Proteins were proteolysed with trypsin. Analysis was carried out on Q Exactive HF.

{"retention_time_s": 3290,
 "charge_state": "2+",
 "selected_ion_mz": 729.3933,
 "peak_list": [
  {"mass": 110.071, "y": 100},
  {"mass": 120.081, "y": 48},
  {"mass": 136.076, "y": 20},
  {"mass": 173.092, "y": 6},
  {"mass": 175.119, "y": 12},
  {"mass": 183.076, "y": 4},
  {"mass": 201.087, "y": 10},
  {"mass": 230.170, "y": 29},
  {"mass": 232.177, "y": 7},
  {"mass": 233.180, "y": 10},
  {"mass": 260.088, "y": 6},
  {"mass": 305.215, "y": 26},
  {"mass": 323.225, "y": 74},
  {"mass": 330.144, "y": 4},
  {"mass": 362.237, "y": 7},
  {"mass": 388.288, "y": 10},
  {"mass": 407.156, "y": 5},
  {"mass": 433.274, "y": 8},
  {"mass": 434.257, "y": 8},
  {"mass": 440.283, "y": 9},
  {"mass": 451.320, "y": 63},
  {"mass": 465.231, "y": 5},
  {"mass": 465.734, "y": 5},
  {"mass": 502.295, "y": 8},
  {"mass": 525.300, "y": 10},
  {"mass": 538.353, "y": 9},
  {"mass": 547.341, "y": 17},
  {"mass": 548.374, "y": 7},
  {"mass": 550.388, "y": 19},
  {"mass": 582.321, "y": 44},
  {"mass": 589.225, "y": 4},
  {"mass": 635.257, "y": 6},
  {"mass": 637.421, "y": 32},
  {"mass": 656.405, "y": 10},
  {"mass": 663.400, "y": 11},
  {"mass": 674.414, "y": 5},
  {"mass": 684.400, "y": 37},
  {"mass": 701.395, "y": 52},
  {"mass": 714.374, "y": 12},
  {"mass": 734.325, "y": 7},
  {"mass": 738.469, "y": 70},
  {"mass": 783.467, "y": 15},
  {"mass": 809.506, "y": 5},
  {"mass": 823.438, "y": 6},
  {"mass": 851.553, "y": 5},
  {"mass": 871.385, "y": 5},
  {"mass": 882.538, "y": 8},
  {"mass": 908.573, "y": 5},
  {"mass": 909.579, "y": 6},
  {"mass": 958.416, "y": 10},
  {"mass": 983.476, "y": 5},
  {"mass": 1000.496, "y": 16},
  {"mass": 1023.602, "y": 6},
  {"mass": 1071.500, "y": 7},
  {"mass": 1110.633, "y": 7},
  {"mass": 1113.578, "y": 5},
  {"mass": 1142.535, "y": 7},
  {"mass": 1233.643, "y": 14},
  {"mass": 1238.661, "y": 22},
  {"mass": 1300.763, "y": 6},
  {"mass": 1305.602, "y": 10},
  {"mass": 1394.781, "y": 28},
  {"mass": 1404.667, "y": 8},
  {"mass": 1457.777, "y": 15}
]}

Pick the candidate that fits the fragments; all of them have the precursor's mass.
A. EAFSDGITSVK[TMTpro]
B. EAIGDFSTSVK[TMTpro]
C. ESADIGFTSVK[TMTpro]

Answer: A

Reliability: confident, 99%
Ions assigned: y1 at 451.320 | y2 at 550.388 | y3 at 637.421 | y4 at 738.469 | y5 at 851.553 | y6 at 908.573 | y7 at 1023.602 | y8 at 1110.633 | b2 at 201.087 | b2-18 at 183.076 | b3-18 at 330.144 | b6-18 at 589.225 | a2 at 173.092 | parent at 1457.777 | internal-SDG at 260.088 | internal-FSDG at 407.156 | Imm-F at 120.081 | cleaved tag at 305.215